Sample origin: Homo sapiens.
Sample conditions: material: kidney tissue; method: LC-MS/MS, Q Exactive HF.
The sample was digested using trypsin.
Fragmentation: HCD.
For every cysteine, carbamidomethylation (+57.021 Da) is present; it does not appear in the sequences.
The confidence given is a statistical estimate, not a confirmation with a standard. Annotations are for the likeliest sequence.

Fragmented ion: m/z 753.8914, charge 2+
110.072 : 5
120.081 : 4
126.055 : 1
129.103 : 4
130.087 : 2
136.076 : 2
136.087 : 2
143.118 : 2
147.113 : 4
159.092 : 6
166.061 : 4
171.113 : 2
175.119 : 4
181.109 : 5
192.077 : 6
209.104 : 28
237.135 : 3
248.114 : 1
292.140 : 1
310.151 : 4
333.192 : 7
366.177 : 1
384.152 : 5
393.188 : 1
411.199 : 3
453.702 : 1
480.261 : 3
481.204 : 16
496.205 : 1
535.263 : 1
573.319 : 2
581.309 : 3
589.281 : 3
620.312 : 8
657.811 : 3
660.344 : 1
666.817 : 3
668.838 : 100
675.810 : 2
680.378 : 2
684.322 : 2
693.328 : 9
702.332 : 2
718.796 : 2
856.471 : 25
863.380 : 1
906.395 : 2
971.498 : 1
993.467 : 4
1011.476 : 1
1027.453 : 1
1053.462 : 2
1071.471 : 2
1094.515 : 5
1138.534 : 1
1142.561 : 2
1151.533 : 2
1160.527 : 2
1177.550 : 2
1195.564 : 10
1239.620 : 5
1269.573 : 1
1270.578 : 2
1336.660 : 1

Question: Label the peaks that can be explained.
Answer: 175.119 y1 +R, 573.319 y5, 660.344 y6 +S, 856.471 y8 +PV, 971.498 y9 +D, 1142.561 y11 +GN, 1239.620 y12 +P, 620.312 y12²⁺, 1336.660 y13 +P, 668.838 y13²⁺, 171.113 b2 +AV, 143.118 a2, 366.177 internal PPGN, 384.152 internal PGND, 481.204 internal PPGND

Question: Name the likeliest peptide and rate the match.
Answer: AVPPGNDPVSPAMVR [0.99]

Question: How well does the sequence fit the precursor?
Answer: Expected m/z 753.8903; deviation +1.5 ppm.

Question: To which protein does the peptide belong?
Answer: Ubiquitin carboxyl-terminal hydrolase 19 (USP19, O94966), residues 235 to 249.

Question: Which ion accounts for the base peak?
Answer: The signal at m/z 668.838 corresponds to y13²⁺, namely the last 13 residues (PPGNDPVSPAMVR), charge 2+.